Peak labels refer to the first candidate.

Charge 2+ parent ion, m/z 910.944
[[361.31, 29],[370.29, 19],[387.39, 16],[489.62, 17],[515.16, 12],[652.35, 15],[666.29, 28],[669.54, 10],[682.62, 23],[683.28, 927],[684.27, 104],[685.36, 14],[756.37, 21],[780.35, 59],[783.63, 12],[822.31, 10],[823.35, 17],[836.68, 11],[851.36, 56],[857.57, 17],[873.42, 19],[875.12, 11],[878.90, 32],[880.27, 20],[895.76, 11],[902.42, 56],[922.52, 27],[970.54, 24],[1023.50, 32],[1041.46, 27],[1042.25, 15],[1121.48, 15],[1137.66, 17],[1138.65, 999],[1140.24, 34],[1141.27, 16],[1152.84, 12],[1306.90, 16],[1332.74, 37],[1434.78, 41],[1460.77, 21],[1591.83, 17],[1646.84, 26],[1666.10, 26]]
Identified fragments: {"1138.65": "b8", "683.28": "y6", "684.27": "y6+i", "851.36": "b5", "1434.78": "b11", "1332.74": "y12", "361.31": "b1", "1041.46": "y10", "922.52": "b6", "1646.84": "b13", "970.54": "y9", "1460.77": "y13", "652.35": "b3"}
Candidate: (tmt)-MQYQAATDPAQPDR, 99%
Calculated mass: 1819.8726 Da
Intensity explained: 79%
Bond coverage: 9 of 13
Taxon: Paratrimastix pyriformis

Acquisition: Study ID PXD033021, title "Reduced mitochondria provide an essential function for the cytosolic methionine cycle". Sample organism: Paratrimastix pyriformis. Proteolysis was carried out with trypsin. Which instrument and fragmentation? Orbitrap Fusion and CID. Fragments were measured at unit resolution, so match them within 0.5 m/z.